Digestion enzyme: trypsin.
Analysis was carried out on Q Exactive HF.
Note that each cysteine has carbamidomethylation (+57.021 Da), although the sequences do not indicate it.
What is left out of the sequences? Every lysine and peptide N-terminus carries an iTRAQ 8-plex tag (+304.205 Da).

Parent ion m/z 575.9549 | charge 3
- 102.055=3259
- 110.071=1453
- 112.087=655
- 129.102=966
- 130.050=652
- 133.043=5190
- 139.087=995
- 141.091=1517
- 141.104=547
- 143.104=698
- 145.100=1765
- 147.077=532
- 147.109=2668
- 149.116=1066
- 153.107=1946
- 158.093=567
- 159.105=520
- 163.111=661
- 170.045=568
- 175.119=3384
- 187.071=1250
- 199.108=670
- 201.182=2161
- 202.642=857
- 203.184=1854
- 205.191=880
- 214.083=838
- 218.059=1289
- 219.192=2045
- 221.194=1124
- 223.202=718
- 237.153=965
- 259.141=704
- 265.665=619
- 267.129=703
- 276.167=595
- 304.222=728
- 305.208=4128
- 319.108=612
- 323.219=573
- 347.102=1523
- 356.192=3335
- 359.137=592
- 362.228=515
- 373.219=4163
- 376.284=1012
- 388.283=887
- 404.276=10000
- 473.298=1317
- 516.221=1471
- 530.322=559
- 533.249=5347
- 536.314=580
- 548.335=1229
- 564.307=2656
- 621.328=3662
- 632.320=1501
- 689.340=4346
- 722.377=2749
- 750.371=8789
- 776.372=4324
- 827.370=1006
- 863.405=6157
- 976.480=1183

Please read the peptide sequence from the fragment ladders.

A neutral mass of 1724.843 Da follows from the precursor at m/z 575.9549 with charge 3+.

The y ions, taken from the C-terminus, build up from water plus a proton (19.018):
y1 175.119: +156.101 = R
y2 276.167: +101.048 = T
y3 373.219: +97.052 = P
y4 533.249: +160.030 = C(+57.02)
y5 632.320: +99.071 = V
y6 689.340: +57.020 = G
y7 776.372: +87.032 = S
y8 863.405: +87.033 = S
y9 976.480: +113.075 = L/I
What is left from the last y ion to MH+: 749.37 = an open gap

Reading the b ions from the N-terminus, with a proton (1.007) as the start:
b1 404.276: +403.269 = V with the terminal +304.21
b2 564.307: +160.031 = C(+57.02)
b3 621.328: +57.021 = G
b4 750.371: +129.043 = E

The assignment is VCGELSSGVCPTR, and calculation gives its mass as 1724.849 Da. Telling L from I takes more than these masses.

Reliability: very strong
Peak assignments:
imm. E	102.06
imm. R-NH3	112.09
imm. C(cam)	133.04
y1-NH3	158.09
y1	175.12
internal GE	187.07
internal PT	199.11
internal CG	218.06
y2-NH3	259.14
y4 2+	267.13
y2	276.17
internal CGE	347.10
y3-NH3	356.19
internal CPT	359.14
y3	373.22
a1	376.28
b1	404.28
y4-NH3	516.22
y4	533.25
a2	536.31
b2	564.31
b3	621.33
y5	632.32
y6	689.34
a4	722.38
b4	750.37
y7	776.37
y8	863.41
y9	976.48